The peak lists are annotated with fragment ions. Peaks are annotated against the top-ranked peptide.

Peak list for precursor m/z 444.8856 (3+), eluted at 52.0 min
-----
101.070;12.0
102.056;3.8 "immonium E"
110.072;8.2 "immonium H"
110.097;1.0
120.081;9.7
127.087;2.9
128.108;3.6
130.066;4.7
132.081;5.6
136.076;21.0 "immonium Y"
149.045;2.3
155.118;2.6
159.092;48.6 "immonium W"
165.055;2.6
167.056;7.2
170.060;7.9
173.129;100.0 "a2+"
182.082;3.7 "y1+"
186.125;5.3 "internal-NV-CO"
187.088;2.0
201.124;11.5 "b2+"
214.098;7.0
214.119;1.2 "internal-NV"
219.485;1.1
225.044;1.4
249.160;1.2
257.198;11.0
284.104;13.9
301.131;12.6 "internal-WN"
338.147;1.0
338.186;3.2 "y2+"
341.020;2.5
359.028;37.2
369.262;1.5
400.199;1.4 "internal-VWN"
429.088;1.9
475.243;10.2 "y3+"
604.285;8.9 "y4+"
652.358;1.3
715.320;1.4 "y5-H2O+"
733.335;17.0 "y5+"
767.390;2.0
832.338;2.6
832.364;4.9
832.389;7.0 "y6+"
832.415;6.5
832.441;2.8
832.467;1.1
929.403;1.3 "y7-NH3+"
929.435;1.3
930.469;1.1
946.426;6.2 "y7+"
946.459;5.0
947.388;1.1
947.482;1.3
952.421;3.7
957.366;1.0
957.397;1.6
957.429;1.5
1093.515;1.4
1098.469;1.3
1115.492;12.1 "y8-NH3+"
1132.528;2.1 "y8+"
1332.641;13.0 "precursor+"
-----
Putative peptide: TVWNVEEHRY [high]
Calculated mass: 1331.6258 Da; Precursor error: +6.8 ppm; Matched intensity: 62%; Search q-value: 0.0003; From protein: Protein O-mannosyl-transferase 1 (POMT1, Q9Y6A1); Residues: 506-515; Species: Homo sapiens

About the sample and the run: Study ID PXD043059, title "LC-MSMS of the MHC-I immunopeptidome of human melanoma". Sample source (organism): Homo sapiens. Recorded for this sample: extract: MHC class I immunoprecipitated peptides. Digestion enzyme: none used. The mass spectrometer was orbitrap.